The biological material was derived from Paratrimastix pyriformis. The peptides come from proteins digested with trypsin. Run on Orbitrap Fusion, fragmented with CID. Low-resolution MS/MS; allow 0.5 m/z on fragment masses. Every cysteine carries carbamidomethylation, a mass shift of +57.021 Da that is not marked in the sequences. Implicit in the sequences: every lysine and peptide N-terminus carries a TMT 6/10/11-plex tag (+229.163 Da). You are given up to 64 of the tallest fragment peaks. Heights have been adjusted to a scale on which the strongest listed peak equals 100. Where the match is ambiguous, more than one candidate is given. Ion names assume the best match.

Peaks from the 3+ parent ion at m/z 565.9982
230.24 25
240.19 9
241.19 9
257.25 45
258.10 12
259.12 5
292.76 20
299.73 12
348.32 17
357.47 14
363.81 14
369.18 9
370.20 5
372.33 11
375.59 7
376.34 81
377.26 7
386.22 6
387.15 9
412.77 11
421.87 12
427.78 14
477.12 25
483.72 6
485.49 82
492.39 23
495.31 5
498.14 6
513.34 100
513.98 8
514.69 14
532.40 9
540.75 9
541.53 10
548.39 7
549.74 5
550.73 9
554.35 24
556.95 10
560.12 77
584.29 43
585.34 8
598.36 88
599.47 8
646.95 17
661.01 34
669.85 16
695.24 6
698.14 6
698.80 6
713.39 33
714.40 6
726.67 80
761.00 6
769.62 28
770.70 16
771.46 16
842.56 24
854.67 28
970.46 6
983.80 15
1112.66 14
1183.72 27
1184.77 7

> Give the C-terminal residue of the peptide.
Lysine, i.e. K.

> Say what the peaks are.
376.34 is y1 +K, 513.34 is y2 +H, 257.25 is y2++, 584.29 is y3 +A, 292.76 is y3++, 713.39 is y4 +E, 357.47 is y4++, 842.56 is y5 +E, 421.87 is y5++, 970.46 is y6 +Q, 549.74 is y7++ +Q, 698.80 is y10++ +ALI, 372.33 is b2 +AA, 485.49 is b3 +L, 598.36 is b4 +I, 726.67 is b5 +Q, 363.81 is b5++, 854.67 is b6 +Q, 427.78 is b6++, 983.80 is b7 +E, 492.39 is b7++, 1112.66 is b8 +E, 556.95 is b8++, 1183.72 is b9 +A, 661.01 is b10++ +H, 495.31 is y2-H2O, 560.12 is precursor-H2O+++, 377.26 is y1 iso1, 585.34 is y3 iso1, 599.47 is b4 iso1, 714.40 is y4 iso1, 1184.77 is b9 iso1

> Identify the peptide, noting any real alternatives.
  AALIQQEEAHK	99%

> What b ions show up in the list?
b2, b3, b4, b5, b6, b7, b8, b9 and b10.

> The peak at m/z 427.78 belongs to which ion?
The peak at m/z 427.78 is assigned to b6++, which represents the first 6 residues (AALIQQ), charge 2+.